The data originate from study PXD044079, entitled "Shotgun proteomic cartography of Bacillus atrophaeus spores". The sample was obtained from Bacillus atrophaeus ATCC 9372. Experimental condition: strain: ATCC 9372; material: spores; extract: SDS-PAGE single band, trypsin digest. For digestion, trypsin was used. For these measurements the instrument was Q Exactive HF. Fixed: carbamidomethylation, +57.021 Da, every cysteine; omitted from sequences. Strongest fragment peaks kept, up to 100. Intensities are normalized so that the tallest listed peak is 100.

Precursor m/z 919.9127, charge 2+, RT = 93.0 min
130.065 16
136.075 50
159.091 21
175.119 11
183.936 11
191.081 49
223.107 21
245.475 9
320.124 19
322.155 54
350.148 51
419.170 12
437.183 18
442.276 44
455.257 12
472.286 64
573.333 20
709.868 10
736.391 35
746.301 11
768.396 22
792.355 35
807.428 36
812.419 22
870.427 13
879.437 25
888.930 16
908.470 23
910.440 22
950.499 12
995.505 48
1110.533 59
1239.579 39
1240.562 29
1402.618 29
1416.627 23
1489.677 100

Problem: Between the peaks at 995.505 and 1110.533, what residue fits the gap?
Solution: The observed gap, 115.028, agrees with the residue mass of aspartate (D), 115.027.

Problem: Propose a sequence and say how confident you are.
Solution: YWSYEDSTAYTPSIR, 99%

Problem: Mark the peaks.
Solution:
mz,ion
175.119,y1
472.286,y4
573.333,y5
736.391,y6
807.428,y7
908.470,y8
995.505,y9
1110.533,y10
1239.579,y11
1489.677,y13
350.148,b2
437.183,b3
455.257,y4-NH3
419.170,b3-H2O
322.155,a2
136.075,immonium Y
159.091,immonium W

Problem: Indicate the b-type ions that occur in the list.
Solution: b2 and b3.

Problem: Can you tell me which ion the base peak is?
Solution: m/z 1489.677 is labelled y13, which refers to the last 13 residues (SYEDSTAYTPSIR), charge 1+.

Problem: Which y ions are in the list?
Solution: y1, y4, y5, y6, y7, y8, y9, y10, y11 and y13.